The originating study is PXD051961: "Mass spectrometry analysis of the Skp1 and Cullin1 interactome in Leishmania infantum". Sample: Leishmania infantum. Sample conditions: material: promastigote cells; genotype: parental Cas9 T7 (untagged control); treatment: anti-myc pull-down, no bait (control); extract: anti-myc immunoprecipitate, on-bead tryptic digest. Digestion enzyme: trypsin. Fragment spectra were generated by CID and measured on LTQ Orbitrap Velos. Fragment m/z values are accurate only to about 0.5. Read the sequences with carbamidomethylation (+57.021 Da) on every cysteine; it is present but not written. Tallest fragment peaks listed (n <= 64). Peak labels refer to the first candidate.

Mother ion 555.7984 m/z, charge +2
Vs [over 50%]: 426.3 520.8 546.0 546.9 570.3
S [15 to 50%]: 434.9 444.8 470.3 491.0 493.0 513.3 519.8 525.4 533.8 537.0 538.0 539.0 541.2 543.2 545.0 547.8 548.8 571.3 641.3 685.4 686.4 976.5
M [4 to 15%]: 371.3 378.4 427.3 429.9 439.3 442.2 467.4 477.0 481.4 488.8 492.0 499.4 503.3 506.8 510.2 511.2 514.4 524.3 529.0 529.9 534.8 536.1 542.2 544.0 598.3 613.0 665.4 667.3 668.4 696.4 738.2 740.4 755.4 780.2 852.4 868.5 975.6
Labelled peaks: 426.3 -> y_4, 427.3 -> y_4 isotope, 442.2 -> a_4, 470.3 -> b_4, 499.4 -> y_10^2, 513.3 -> y_5, 514.4 -> y_5 isotope, 524.3 -> b_5-NH3, 541.2 -> b_5, 542.2 -> b_5 isotope, 546.9 -> precursor-H2O^2, 570.3 -> y_6, 571.3 -> y_6 isotope, 598.3 -> b_6, 641.3 -> y_7, 667.3 -> b_7-H2O, 668.4 -> b_7-NH3, 685.4 -> b_7, 686.4 -> b_7 isotope, 740.4 -> y_8, 868.5 -> y_9
Possible peptides:
  IEQVAGSPPGR 99%
Chemical formula: C47H79N15O16 | Monoisotopic mass: 1109.5829 Da | Error: -0.6 ppm | Bond coverage: 7 of 10 | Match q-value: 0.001 | From protein: Kinesin-like protein (LINF_240011400, A0A6L0XH53) | Taxon: Leishmania infantum